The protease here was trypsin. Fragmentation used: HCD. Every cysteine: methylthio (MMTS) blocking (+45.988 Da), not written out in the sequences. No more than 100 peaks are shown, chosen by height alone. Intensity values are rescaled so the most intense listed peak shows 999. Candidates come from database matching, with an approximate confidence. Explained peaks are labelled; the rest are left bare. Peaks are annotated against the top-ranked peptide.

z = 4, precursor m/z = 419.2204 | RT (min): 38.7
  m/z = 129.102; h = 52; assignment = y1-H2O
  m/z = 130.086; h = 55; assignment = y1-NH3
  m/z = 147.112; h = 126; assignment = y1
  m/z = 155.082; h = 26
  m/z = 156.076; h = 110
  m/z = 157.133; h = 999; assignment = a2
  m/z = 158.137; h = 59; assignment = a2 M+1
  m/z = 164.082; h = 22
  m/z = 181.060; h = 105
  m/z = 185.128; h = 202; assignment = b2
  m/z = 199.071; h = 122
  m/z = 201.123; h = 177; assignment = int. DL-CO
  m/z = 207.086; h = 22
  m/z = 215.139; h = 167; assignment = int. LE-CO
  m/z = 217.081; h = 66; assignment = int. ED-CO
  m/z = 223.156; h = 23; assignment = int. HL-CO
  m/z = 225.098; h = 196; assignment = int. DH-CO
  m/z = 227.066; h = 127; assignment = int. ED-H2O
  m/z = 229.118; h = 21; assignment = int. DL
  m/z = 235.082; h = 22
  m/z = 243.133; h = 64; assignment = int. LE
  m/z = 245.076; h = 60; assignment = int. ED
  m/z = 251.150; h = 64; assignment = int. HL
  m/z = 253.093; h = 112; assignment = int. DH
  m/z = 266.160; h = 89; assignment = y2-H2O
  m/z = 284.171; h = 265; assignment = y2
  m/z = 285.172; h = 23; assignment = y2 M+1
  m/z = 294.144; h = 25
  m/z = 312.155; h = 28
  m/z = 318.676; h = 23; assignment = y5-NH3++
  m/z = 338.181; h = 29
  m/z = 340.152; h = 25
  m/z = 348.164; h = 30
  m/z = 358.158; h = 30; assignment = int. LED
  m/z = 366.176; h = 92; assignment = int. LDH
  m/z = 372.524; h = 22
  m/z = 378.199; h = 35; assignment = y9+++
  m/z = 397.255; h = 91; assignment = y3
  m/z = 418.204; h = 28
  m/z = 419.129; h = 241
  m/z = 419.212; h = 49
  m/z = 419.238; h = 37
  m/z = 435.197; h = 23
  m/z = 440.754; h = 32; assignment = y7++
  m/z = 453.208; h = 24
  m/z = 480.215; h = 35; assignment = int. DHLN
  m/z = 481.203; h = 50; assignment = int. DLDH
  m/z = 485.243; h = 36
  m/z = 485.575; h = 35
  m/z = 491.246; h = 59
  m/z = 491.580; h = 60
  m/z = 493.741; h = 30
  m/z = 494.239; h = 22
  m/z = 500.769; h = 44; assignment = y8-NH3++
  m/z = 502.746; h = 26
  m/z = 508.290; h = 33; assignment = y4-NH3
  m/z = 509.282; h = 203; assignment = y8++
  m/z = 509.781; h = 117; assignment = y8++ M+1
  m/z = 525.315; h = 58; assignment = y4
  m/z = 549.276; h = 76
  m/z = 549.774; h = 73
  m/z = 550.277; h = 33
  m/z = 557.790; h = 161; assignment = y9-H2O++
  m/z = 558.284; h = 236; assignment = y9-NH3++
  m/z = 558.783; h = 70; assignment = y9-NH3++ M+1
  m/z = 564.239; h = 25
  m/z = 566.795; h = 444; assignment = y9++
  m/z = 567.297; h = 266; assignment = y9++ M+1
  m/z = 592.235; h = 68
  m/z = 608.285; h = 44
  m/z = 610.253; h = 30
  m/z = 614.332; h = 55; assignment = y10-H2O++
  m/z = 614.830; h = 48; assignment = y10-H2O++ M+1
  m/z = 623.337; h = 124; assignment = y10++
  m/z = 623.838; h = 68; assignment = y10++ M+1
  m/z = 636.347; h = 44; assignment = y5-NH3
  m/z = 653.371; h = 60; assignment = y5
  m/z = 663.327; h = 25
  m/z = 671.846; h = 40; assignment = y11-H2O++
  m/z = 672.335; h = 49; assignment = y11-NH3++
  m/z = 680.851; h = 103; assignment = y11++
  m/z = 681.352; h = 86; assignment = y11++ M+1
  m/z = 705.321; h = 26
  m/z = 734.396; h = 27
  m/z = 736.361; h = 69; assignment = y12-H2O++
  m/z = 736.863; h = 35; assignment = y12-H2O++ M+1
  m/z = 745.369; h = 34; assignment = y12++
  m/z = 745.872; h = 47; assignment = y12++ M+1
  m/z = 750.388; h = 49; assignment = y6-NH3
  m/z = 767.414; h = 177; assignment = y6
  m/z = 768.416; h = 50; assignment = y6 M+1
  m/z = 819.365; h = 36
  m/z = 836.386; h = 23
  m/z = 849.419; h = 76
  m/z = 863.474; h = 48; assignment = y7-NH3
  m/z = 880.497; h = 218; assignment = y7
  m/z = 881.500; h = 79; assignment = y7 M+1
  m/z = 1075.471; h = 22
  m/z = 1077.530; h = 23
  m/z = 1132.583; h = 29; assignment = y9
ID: ALEDLDHLNQQIHK
ID confidence: 0.99
PTMs: none | Molecular formula: C72H116N22O24 | Monoisotopic mass: 1672.8533 Da | Precursor error: -0.5 ppm | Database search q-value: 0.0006 | Neutral mass: 1672.852 Da | Stretches of unproven order: A1-L2